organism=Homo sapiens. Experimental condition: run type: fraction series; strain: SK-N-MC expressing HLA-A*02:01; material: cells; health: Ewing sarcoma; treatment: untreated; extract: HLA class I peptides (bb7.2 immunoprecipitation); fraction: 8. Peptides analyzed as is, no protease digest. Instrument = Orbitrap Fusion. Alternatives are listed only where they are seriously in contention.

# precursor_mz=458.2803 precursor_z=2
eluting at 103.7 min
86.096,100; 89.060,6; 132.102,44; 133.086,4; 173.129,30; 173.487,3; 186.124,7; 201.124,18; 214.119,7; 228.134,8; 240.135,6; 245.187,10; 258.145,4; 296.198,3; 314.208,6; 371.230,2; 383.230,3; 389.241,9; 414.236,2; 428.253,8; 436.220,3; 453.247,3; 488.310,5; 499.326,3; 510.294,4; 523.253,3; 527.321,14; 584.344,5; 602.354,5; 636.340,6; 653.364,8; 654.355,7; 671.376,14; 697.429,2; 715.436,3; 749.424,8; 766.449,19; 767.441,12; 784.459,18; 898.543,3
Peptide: SLINVGSLL [99%]
Error: +2.6 ppm
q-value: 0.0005
Source protein: Cell cycle and apoptosis regulator protein 2 (CCAR2, Q8N163)
Position in protein: 808-816
Organism: Homo sapiens
Measured neutral mass: 914.546 Da
Stretches of unproven order: S1-L2
Fragment annotation:
86.096: immonium L/I
132.102: y1+
173.129: a2+
186.124: internal-NV-CO
201.124: b2+
214.119: internal-NV
228.134: internal-IN
240.135: internal-GSL-H2O
245.187: y2+
258.145: internal-GSL
296.198: b3-H2O+
314.208: b3+
371.230: y4-H2O+
389.241: y4+
428.253: b4+
488.310: y5+
499.326: a5+
510.294: b5-NH3+
527.321: b5+
584.344: b6+
602.354: y6+
653.364: b7-H2O+
671.376: b7+
697.429: y7-H2O+
715.436: y7+
766.449: b8-H2O+
784.459: b8+